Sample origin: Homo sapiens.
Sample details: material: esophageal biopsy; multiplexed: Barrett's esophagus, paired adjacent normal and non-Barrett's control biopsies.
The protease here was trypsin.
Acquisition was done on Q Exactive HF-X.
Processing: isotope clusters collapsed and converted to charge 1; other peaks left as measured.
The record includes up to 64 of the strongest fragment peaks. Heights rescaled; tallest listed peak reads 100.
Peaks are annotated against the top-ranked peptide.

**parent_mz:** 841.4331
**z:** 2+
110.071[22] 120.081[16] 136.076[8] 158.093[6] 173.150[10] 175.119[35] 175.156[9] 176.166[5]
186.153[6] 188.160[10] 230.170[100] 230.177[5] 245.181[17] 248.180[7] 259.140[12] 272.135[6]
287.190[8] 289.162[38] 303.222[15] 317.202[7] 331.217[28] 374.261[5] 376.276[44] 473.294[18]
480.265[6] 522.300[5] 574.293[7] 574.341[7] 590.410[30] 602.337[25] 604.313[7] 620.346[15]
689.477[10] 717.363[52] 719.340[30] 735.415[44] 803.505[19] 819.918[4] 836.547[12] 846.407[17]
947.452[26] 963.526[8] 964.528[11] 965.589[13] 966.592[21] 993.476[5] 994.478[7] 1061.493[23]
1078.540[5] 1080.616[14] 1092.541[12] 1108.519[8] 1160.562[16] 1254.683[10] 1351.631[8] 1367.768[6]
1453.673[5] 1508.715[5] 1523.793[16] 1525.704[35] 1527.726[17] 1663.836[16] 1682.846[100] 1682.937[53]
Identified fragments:
175.119,y1+ +R
522.300,y4+ +FVT
735.415,y6+ +NV
963.526,y8+ +LD
331.217,b1+ +(tmt)-T
604.313,b4+ +GSE
719.340,b5+ +D
947.452,b7+ +LD
1061.493,b8+ +N
1160.562,b9+ +V
158.093,y1-NH3+
259.140,y2-NH3+
303.222,a1+
120.081,imm. F
230.170,tag ion
Proposed peptides:
* (tmt)-TGSEDLDNVFVTR (confidence 99%)
Chemical formula: C69[13C]4H117N18[15N]O26
Mass error: -0.3 ppm
Explained intensity: 32%
Bond coverage: 7 of 12
Source protein: Glycogen debranching enzyme (AGL, P35573)
Protein positions: 558-570
Precursor neutral mass: 1680.852 Da
Residues the ladder does not order: G2-E4, L6-D7, F10-T12